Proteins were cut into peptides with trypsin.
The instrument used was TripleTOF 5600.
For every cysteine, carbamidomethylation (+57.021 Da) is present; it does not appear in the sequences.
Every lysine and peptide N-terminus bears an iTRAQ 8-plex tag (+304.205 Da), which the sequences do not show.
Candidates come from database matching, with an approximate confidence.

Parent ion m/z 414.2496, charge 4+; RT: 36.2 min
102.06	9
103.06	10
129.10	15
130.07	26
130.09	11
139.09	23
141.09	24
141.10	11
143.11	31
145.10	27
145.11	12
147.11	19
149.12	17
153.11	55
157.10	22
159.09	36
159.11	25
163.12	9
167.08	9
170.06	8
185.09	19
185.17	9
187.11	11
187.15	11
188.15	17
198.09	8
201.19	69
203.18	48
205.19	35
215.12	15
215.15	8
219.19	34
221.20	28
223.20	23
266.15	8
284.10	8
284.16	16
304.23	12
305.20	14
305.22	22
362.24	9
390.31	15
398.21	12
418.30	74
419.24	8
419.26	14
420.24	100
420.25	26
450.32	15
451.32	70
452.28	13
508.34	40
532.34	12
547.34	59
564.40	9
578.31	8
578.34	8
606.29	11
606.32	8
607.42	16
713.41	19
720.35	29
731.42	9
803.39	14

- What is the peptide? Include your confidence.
  DWNTLIVGK
Match confidence: firm

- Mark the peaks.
  420.24  b1
451.32  y1
508.34  y2
159.09  immonium W
720.35  b3
803.39  b4-H2O
606.32  b2